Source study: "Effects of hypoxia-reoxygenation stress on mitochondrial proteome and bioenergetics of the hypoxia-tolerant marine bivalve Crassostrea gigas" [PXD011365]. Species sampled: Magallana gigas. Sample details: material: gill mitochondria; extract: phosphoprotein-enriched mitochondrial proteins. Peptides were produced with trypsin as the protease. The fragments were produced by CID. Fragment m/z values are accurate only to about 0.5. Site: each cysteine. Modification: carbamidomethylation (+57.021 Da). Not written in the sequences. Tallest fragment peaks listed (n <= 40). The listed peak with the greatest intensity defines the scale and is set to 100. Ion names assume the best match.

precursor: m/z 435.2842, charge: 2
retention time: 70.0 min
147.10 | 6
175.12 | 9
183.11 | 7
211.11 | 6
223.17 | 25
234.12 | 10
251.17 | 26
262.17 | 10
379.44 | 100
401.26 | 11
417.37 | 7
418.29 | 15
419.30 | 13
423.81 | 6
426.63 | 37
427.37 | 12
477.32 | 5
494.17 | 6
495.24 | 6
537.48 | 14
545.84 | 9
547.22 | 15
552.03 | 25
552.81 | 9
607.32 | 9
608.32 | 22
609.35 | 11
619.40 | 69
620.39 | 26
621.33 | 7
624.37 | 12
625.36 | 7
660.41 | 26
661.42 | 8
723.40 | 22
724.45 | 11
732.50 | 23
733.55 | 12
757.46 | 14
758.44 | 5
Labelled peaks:
* 147.10 = y1
* 619.40 = y5
* 732.50 = y6
* 251.17 = b2
* 477.32 = b4
* 624.37 = b5
* 723.40 = b6
* 223.17 = a2
* 426.63 = p-H2O^2+
* 620.39 = y5 13C
* 724.45 = b6 13C
* 733.55 = y6 13C
Assignment: HILLFVK
Confidence in the match: 0.99
Molecular formula: C44H72N10O8
Mass error: +0.4 ppm
Explained intensity: 41%
Cleavages seen: 5 of 6
Measured neutral mass: 868.554 Da